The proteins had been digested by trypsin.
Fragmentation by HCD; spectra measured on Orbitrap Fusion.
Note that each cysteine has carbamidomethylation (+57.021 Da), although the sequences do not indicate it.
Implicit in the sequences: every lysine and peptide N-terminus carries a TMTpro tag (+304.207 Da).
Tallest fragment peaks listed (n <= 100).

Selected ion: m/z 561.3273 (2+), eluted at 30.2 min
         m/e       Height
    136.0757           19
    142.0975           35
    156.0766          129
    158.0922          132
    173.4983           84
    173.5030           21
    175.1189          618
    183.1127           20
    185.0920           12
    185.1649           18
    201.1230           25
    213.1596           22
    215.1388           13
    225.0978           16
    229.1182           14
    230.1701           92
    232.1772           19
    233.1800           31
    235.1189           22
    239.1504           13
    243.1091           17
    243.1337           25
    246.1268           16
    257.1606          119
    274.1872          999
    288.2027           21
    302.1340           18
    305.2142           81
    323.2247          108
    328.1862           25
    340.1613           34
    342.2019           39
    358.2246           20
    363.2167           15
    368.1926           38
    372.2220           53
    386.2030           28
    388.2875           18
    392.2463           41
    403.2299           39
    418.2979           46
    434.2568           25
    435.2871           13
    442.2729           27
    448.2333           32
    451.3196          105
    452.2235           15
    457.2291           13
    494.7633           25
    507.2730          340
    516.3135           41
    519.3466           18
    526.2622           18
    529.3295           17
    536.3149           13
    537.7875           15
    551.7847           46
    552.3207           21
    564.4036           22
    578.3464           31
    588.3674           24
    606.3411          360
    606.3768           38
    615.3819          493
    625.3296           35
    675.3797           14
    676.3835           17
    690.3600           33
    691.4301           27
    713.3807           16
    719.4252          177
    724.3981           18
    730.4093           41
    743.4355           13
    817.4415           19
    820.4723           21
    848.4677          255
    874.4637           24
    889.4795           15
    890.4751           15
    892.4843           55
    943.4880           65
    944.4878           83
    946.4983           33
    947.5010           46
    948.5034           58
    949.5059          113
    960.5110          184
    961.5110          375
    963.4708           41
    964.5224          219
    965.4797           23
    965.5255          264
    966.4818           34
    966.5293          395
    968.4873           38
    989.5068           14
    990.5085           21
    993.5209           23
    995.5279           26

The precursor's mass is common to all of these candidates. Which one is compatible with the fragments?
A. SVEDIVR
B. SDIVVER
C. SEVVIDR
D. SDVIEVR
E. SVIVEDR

Candidate D: SDVIEVR.

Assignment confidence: 98%
Fragment ions: 175.1189 -> y1, 274.1872 -> y2, 403.2299 -> y3, 516.3135 -> y4, 615.3819 -> y5, 730.4093 -> y6, 392.2463 -> b1, 507.2730 -> b2, 606.3411 -> b3, 719.4252 -> b4, 848.4677 -> b5, 158.0922 -> y1-17, 257.1606 -> y2-17, 386.2030 -> y3-17, 713.3807 -> y6-17, 578.3464 -> a3, 691.4301 -> a4, 820.4723 -> a5, 552.3207 -> precursor-18(2+), 185.1649 -> VI-28 internal, 201.1230 -> EV-28 internal, 213.1596 -> VI internal, 215.1388 -> IE-28 internal, 229.1182 -> EV internal, 243.1337 -> IE internal, 328.1862 -> DVI internal, 342.2019 -> VIE internal, 457.2291 -> DVIE internal, 305.2142 -> cleaved tag